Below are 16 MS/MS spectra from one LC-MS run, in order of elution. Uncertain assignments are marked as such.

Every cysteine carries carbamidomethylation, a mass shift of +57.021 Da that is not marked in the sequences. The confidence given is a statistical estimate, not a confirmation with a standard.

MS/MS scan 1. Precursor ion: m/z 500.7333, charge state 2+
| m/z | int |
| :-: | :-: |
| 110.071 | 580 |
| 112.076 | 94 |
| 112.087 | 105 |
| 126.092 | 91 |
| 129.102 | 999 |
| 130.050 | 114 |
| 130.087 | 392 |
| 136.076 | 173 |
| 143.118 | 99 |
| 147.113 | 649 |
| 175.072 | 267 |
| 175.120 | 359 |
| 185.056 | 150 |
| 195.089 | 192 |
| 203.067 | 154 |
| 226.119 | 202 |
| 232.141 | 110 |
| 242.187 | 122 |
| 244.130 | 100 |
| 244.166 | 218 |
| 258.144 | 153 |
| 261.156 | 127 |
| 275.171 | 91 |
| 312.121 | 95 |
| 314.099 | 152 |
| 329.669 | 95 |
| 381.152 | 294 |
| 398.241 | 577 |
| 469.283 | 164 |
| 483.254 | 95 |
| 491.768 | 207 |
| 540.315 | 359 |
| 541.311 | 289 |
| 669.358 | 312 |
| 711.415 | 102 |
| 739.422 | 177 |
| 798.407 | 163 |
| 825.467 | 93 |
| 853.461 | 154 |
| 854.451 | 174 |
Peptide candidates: {"DSEEAAPGPK": "99%"}
Precursor error: +1.1 ppm
Peak labels: y1 147.113 | y2 244.166 | y4 398.241 | y5 469.283 | y6 540.315 | y7 669.358 | y8 798.407 | b2 203.067 | y1-H2O 129.102 | y1-NH3 130.087 | b2-H2O 185.056 | b3-H2O 314.099 | a2 175.072 | int APG 226.119

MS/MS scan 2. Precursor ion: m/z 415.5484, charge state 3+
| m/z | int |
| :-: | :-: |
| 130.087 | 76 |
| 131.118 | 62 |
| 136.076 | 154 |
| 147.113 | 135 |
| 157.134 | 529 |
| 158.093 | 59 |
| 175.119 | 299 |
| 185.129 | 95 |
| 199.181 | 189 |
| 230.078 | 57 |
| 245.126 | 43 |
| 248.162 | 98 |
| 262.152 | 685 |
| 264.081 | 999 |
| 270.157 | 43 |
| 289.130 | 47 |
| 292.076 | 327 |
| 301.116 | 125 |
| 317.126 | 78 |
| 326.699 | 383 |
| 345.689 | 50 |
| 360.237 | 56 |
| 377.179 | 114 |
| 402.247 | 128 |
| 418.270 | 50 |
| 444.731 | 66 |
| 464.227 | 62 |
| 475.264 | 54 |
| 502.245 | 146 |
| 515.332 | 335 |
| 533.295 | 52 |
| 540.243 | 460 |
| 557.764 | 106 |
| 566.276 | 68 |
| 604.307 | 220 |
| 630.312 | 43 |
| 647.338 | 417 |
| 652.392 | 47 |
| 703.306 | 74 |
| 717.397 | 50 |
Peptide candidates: {"LQDEVEEARR": "90%"}
Precursor error: +6.2 ppm
Peak labels: y1 175.119 | y7(2+) 444.731 | y8(2+) 502.245 | y9(2+) 566.276 | y1-NH3 158.093 | y9-NH3(2+) 557.764

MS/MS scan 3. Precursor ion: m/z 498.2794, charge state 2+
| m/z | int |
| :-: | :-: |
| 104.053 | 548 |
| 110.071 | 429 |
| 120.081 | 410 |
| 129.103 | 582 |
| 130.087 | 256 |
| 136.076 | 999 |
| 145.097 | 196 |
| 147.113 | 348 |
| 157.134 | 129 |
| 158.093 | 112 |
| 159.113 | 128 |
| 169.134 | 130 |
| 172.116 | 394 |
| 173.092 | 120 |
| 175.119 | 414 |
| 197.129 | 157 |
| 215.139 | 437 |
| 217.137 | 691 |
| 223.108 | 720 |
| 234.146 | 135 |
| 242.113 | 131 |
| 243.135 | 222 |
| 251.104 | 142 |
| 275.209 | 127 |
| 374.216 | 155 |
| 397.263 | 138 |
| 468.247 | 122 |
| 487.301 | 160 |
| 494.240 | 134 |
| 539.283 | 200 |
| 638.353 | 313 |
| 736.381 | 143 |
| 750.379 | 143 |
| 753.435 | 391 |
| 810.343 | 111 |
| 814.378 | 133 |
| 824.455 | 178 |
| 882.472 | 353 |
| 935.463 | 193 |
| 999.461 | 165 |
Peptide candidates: {"IENLEHLK": "99%"}
Precursor error: -0.5 ppm
Peak labels: y1 147.113 | y6 753.435 | y7 882.472 | b2 243.135 | y1-H2O 129.103 | y1-NH3 130.087 | a2 215.139 | int NLEH 494.240 | H immonium 110.071
Another precursor seems to contribute: ATSVVAAYSK [z=2] - b2 173.092 | y2 234.146 | y4 468.247 | y5 539.283 | y6 638.353 | y8 824.455

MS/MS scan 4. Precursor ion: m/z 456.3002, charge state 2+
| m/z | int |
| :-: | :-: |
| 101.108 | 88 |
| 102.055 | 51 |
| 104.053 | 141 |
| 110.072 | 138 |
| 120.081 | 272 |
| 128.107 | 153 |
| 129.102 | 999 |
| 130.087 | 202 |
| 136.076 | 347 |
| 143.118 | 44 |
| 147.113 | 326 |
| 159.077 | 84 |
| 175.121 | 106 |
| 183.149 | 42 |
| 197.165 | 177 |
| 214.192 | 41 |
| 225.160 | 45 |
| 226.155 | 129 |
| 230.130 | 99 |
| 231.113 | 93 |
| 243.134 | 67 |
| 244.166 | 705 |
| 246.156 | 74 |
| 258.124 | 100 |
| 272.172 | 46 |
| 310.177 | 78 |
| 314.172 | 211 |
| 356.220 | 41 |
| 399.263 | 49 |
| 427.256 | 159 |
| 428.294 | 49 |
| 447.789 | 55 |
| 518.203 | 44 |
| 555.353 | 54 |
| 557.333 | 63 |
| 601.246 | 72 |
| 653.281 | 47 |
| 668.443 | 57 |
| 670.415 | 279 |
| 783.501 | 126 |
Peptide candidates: {"KIIEALPK": "99%"}
Precursor error: +0.8 ppm
Peak labels: y1 147.113 | y2 244.166 | y4 428.294 | y5 557.333 | y6 670.415 | y7 783.501 | b5 555.353 | b6 668.443 | y1-H2O 129.102 | y1-NH3 130.087 | y2-H2O 226.155 | b2-NH3 225.160 | a1 101.108 | a2 214.192 | prec-NH3(2+) 447.789 | int IEA 314.172 | int IIE 356.220 | int IIEA 427.256 | E immonium 102.055

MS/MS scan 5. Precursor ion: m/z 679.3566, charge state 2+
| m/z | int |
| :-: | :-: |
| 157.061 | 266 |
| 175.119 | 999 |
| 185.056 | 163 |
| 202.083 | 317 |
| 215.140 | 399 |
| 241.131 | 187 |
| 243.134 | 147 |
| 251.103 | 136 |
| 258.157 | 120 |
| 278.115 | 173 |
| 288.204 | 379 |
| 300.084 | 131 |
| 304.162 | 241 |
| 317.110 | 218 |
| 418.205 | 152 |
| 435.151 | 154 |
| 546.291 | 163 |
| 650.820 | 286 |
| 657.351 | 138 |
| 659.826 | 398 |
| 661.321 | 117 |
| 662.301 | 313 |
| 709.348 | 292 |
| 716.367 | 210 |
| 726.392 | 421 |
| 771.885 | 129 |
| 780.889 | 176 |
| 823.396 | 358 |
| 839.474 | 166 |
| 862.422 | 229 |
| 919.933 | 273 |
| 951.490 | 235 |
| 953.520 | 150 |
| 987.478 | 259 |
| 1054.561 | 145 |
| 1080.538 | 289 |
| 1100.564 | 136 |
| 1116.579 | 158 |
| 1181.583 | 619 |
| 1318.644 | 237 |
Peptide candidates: {"TRLPQLSEEER": "90%"}
Precursor error: -0.8 ppm
Peak labels: y1 175.119 | y2 304.162 | y8 987.478 | y9 1100.564 | b2 258.157 | b9 1054.561 | b2-NH3 241.131

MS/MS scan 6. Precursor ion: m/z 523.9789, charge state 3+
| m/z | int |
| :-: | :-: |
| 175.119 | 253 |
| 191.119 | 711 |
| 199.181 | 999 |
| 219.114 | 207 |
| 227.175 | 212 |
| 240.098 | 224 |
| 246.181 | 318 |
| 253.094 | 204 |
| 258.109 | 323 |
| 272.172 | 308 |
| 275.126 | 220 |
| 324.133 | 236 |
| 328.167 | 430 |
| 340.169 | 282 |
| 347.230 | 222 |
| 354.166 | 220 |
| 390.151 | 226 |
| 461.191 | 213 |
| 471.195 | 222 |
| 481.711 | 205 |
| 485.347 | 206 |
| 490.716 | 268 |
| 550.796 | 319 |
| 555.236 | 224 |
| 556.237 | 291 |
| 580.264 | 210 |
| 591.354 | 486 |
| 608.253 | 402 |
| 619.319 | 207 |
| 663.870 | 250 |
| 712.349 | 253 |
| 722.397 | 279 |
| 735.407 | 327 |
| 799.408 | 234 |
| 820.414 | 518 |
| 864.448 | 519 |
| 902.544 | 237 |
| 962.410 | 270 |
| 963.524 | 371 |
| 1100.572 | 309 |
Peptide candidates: {"LLQELASSDKPLKK": "60%"}
Peak labels: y4 485.347 | y8 902.544 | b2 227.175 | y12-NH3(2+) 663.870 | a2 199.181
Another precursor seems to contribute: FADHHVEGSPFTVK [z=3] - b2 219.114 | y2 246.181 | y3 347.230 | b4 471.195 | y5 591.354 | b5 608.253 | y7 735.407 | y8 864.448 | y10 1100.572

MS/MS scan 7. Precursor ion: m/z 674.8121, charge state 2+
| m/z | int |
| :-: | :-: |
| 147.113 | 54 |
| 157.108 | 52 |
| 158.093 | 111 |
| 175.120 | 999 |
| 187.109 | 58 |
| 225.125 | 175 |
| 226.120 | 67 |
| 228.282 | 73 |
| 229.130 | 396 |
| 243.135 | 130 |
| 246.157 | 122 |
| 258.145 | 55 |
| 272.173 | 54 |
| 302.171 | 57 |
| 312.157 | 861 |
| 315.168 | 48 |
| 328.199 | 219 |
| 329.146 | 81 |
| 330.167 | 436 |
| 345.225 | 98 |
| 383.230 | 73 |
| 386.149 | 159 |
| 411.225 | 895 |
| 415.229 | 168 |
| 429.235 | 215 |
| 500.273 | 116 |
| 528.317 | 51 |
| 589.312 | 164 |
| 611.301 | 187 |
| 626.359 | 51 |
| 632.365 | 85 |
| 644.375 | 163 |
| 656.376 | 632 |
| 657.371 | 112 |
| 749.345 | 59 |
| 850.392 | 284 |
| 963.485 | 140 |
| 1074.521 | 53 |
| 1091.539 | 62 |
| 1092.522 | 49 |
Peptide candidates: {"CPQITCPPGYR": "99%"}
Precursor error: +2.4 ppm
Peak labels: y1 175.120 | y5 589.312 | y6 749.345 | y7 850.392 | y8 963.485 | y9 1091.539 | b3 386.149 | y1-H2O 157.108 | y1-NH3 158.093 | y9-NH3 1074.521

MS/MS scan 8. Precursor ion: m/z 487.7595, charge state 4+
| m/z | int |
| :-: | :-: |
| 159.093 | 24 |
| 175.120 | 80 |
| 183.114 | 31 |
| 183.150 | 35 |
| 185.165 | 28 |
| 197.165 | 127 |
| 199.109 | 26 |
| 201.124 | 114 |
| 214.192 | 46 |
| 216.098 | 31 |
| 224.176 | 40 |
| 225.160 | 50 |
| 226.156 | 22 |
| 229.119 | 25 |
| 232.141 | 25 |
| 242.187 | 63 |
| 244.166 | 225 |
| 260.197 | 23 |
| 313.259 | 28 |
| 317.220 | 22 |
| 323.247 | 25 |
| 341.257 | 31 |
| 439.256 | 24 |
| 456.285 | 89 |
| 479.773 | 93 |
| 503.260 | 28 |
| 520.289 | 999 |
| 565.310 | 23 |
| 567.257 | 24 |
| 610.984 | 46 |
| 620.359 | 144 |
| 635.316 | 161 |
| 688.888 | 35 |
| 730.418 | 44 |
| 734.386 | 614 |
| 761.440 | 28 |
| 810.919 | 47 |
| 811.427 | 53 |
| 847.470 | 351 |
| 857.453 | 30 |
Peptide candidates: {"VEVDEHPRPQTTLEGLK": "90%"}
Precursor error: +1.4 ppm
Peak labels: y2 260.197 | y3 317.220 | y7 761.440 | y11(2+) 620.359 | y12(2+) 688.888 | y14(2+) 810.919 | b2 229.119 | a2 201.124 | y14(2+) isotope 811.427
Another precursor seems to contribute: KIVDPFTR [z=2] - y1 175.120 | b2 242.187 | b3 341.257 | b4 456.285 | y4 520.289 | y5 635.316 | y6 734.386 | y7 847.470

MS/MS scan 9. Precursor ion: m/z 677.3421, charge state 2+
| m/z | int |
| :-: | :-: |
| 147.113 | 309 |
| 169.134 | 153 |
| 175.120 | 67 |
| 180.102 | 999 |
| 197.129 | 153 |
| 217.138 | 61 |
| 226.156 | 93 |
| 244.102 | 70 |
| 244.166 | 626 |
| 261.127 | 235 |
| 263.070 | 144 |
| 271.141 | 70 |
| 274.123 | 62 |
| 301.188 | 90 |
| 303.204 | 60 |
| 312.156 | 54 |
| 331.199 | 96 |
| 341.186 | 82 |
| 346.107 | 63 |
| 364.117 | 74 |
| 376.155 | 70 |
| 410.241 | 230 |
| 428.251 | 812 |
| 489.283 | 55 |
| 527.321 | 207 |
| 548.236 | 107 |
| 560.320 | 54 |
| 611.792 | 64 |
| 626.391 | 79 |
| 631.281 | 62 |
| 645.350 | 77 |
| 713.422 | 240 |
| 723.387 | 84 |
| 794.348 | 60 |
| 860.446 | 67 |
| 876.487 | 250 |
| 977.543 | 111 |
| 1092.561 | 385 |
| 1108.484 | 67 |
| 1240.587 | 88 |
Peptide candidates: {"LCEYVISTSPGK": "85%"}
Precursor error: +3.7 ppm
Peak labels: y1 147.113 | y3 301.188 | y11 1240.587 | b2 274.123 | y11-H2O(2+) 611.792

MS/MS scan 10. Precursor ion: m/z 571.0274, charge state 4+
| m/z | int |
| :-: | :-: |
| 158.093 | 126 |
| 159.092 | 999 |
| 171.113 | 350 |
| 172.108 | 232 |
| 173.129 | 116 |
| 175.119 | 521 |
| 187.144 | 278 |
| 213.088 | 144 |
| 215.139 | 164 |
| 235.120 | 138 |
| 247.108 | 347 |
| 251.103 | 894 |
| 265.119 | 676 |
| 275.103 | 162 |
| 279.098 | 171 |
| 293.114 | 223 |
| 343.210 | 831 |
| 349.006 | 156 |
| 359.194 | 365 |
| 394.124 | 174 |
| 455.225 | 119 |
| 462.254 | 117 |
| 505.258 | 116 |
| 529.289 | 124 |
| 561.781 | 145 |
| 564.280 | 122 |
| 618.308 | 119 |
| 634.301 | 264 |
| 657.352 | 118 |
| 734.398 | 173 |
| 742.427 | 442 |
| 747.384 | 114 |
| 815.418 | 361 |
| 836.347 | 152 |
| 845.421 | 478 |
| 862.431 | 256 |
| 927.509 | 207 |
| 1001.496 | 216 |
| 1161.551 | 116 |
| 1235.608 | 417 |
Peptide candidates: {"GIEYEPDNKPHWGTGAWPAR": "90%"}
Precursor error: +4.1 ppm
Peak labels: y1 175.119 | y3 343.210 | y3(2+) 172.108 | y4 529.289 | y6 657.352 | y8 815.418 | y9 1001.496 | y11 1235.608 | y11(2+) 618.308 | y15(2+) 845.421 | b2 171.113 | y1-NH3 158.093 | int PD 213.088 | int PH 235.120 | int EY-CO 265.119 | int EY-H2O 275.103 | int EY 293.114 | int PDNK 455.225 | W immonium 159.092

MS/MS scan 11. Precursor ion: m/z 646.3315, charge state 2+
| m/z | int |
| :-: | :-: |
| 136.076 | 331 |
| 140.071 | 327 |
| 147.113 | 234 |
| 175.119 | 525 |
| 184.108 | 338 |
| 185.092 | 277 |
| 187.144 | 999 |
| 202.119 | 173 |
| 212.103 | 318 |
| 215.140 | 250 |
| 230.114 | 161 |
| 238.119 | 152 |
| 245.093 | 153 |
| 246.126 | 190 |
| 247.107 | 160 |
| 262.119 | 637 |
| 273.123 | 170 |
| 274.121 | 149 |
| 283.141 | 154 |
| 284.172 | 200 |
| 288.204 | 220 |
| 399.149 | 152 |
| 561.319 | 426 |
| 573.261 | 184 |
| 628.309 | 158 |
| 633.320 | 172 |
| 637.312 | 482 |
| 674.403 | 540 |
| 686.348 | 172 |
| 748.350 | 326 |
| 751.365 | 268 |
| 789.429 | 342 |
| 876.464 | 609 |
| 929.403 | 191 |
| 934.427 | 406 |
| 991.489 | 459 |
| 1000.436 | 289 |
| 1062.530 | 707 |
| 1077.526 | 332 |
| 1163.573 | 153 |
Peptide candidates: {"TIYDIISSDHK": "99%"}
Precursor error: +2.2 ppm
Peak labels: y1 147.113 | y2 284.172 | y5 573.261 | y6 686.348 | y9 1077.526 | b2 215.140 | a2 187.144 | Y immonium 136.076

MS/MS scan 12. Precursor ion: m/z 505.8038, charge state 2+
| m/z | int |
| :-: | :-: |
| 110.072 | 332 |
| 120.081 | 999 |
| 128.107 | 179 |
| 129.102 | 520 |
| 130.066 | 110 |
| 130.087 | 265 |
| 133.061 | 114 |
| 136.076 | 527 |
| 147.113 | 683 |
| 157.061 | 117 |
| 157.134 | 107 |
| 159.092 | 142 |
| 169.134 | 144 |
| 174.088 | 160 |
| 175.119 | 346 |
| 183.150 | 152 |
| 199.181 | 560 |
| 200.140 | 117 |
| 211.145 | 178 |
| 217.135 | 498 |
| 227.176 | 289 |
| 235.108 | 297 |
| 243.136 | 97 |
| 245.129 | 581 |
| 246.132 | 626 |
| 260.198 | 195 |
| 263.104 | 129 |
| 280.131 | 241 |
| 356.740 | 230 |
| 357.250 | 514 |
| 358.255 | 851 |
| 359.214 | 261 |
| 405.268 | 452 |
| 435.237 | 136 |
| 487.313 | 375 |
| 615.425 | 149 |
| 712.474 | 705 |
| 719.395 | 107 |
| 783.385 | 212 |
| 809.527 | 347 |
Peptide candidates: {"NSPPTLLLR": "99%"}
Precursor error: +1.0 ppm
Peak labels: y1 175.119 | y5 615.425 | y6 712.474 | y6(2+) 356.740 | y7 809.527 | y7(2+) 405.268 | a2 174.088

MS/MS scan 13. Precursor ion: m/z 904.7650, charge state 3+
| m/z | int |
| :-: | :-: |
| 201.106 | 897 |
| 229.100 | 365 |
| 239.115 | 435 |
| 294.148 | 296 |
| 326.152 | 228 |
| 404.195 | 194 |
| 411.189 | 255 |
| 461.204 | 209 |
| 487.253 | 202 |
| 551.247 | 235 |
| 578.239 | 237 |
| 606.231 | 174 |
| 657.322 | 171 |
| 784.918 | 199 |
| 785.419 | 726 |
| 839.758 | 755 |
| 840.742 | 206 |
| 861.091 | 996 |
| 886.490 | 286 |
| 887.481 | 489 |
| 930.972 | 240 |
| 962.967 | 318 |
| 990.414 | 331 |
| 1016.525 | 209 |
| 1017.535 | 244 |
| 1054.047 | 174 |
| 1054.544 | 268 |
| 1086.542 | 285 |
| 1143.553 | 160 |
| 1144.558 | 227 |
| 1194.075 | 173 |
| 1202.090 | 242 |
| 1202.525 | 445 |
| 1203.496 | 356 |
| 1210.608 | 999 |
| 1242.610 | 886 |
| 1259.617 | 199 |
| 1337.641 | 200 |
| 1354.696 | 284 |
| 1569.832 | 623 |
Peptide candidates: {"MPPTDFVPRPYTGPSYQQVEQM[Oxidation]K": "90%"}
Precursor error: +0.3 ppm
Peak labels: y2 294.148 | y4 551.247 | y16(2+) 962.967 | y19(2+) 1143.553 | y20(2+) 1194.075 | y21(2+) 1242.610 | y22(3+) 861.091 | b2 229.100 | b3 326.152 | y3-H2O 404.195 | y4-CH4SO 487.253 | y16-CH4SO(2+) 930.972 | a2 201.106 | int PPTD 411.189 | int PTDF 461.204 | int PPTDFV 657.322

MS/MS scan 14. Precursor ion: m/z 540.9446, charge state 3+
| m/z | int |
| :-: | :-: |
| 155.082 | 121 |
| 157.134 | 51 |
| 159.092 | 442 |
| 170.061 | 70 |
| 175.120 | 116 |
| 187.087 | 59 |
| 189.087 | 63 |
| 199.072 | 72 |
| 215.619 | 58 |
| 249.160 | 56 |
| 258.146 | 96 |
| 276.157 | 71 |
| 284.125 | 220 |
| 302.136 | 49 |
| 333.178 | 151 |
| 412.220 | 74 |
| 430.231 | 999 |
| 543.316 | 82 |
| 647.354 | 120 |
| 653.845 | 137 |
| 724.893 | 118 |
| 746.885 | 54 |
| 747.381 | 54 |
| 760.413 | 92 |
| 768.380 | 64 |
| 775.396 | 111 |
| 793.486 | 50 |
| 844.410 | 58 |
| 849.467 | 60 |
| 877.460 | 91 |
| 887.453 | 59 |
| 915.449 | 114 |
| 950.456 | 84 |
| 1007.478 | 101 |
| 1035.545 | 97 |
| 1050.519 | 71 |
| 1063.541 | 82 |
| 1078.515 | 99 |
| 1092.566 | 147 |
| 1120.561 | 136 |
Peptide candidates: {"AGWERPAFYIPGEK": "99%"}
Precursor error: +1.4 ppm
Peak labels: y2 276.157 | y3 333.178 | y4 430.231 | y4(2+) 215.619 | y5 543.316 | y11(2+) 653.845 | y12(2+) 746.885 | y13(2+) 775.396 | b7 768.380 | b8 915.449 | b9 1078.515 | y2-H2O 258.146 | y4-H2O 412.220 | a8 887.453 | a9 1050.519 | int PG 155.082 | int PGE 284.125 | W immonium 159.092 | y12(2+) isotope 747.381

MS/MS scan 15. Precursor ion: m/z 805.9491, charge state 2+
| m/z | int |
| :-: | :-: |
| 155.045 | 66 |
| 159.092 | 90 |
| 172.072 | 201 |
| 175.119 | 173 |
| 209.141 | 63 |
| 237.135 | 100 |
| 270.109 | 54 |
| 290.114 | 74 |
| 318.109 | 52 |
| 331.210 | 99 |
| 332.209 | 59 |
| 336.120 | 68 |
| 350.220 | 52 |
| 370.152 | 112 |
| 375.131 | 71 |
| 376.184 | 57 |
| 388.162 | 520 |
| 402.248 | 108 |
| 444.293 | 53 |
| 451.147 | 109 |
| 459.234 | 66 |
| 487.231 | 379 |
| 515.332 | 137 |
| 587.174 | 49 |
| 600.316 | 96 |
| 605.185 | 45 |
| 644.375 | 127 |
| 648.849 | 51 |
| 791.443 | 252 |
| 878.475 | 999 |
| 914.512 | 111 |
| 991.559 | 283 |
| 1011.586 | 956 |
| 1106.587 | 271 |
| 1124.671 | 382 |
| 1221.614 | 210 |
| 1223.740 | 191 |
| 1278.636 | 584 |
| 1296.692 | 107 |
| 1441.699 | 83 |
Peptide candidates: {"SYHVIPVEIEGVIR": "90%"}
Precursor error: +0.5 ppm
Peak labels: y1 175.119 | y4 444.293 | y9 1011.586 | y10 1124.671 | y11 1223.740 | b3 388.162 | b4 487.231 | b5 600.316 | b3-H2O 370.152 | a4 459.234 | int HVI 350.220
Another precursor seems to contribute: GNYGDDISFELAGVR [z=2] - b2 172.072 | y3 331.210 | y4 402.248 | y5 515.332 | y6 644.375 | y7 791.443 | y8 878.475 | y9 991.559 | y10 1106.587 | y11 1221.614 | y12 1278.636 | y13 1441.699

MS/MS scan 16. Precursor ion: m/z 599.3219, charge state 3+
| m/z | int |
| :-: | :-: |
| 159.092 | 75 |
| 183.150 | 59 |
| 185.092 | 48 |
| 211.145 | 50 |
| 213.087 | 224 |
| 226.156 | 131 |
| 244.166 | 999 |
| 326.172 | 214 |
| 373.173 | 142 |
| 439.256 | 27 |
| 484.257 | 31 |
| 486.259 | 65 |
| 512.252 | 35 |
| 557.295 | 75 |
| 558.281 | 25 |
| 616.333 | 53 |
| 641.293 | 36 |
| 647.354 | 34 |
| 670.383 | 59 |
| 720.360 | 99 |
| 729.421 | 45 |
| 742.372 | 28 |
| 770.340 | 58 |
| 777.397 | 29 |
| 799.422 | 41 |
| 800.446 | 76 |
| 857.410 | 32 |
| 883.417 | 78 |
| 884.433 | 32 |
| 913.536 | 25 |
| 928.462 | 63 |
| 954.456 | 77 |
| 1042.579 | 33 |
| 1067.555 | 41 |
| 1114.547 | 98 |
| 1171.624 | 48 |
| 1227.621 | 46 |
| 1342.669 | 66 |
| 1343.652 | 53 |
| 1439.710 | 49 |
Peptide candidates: {"LPDLWEELAIKEDPK": "99%"}
Precursor error: +1.9 ppm
Peak labels: y2 244.166 | y5 616.333 | y6 729.421 | y7 800.446 | y8 913.536 | y9 1042.579 | y10 1171.624 | b2 211.145 | b3 326.172 | b4 439.256 | b7 883.417 | b9 1067.555 | y2-H2O 226.156 | a2 183.150 | int PD-CO 185.092 | int PD 213.087 | int KED 373.173 | int IKED 486.259 | int PDLW 512.252 | int PDLWE 641.293 | int PDLWEE 770.340 | W immonium 159.092

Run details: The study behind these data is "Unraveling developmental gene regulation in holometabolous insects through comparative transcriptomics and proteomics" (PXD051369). This sample is of Bombyx mori origin. The digestion used trypsin. Acquisition details: instrument Orbitrap Exploris 480, fragmentation HCD.